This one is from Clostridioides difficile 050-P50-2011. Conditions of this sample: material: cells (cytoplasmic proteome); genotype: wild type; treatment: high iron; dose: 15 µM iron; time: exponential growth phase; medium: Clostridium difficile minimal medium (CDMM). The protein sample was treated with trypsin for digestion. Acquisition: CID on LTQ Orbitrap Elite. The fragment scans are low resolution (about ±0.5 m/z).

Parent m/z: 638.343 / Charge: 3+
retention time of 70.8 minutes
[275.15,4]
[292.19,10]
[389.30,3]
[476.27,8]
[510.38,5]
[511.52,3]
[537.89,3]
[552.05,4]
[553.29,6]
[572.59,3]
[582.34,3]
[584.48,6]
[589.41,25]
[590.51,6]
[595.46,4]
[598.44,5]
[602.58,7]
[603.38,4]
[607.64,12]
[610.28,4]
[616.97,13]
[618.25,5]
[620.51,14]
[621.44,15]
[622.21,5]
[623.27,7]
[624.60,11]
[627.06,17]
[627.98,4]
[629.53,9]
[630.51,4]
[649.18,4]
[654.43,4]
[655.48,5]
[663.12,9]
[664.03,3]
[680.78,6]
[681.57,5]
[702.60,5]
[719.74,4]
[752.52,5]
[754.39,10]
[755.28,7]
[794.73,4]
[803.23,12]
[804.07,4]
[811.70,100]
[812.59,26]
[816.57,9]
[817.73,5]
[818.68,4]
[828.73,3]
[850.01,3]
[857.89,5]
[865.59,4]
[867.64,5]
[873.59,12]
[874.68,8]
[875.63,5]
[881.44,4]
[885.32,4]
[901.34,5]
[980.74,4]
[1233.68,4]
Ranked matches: {"YQNFKPYVGNLISLEK": 0.99}
Modifications: none
Formula: C90H137N21O25
Explained intensity: 42%
Bonds covered: 9 of 15
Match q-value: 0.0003
Measured neutral mass: 1912.007 Da
Stretches of unproven order: Y1-Q2, N3-F4, P6-V8, L14-K16
Fragment assignments: 275.15 [b2-NH3], 292.19 [b2], 389.30 [y3], 476.27 [y4], 553.29 [b4], 589.41 [y5], 590.51 [y5 iso1], 616.97 [y11++], 663.12 [b11++], 702.60 [y6], 811.70 [y14++], 816.57 [y7], 817.73 [y7 iso1], 873.59 [y8], 874.68 [y8 iso1]